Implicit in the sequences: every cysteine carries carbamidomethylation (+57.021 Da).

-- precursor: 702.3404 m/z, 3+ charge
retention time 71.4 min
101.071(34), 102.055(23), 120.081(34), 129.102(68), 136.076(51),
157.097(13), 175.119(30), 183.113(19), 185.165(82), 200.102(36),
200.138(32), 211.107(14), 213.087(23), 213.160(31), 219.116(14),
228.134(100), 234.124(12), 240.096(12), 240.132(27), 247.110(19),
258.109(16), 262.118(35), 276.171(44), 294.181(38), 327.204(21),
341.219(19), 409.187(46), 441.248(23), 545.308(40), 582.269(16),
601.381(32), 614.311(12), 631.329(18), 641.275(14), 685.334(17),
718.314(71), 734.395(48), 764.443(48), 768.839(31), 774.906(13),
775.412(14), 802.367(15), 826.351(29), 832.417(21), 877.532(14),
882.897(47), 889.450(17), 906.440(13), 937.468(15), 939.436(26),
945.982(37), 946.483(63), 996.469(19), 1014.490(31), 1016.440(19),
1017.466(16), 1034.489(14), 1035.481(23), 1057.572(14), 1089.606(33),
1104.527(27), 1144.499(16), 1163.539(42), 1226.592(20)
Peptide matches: {"INILDTPGHQDFAEDTYR": 0.90}
Chemical formula: C92H137N25O32
Theoretical neutral mass: 2103.9861 Da
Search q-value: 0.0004
What each peak is: 175.119 is y1 +R, 1016.440 is y8, 1144.499 is y9 +Q, 641.275 is y10^2 +H, 718.314 is y12^2 +PG, 768.839 is y13^2 +T, 826.351 is y14^2 +D, 882.897 is y15^2 +L, 939.436 is y16^2 +I, 996.469 is y17^2 +N, 228.134 is b2 +IN, 341.219 is b3 +I, 211.107 is b2-17, 200.138 is a2, 101.071 is Q immonium, 102.055 is E immonium, 120.081 is F immonium, 136.076 is Y immonium
Apparently also in the isolation window: VINLDKDSEPDIYNAIKR, 3+, precursor 701.71. Ions: 213.160 is b2, 327.204 is b3, 601.381 is y5, 764.443 is y6, 1089.606 is y9, 1226.592 is b11

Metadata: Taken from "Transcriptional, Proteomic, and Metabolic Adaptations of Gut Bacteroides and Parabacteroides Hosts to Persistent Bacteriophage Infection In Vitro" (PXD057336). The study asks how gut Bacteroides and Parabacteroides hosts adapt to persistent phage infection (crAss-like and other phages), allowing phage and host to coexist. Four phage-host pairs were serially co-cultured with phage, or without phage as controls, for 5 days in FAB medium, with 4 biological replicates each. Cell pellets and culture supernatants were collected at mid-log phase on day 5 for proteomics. Peptides were generated by digestion with trypsin. MS instrument: Orbitrap Exploris 480 | fragmentation: HCD.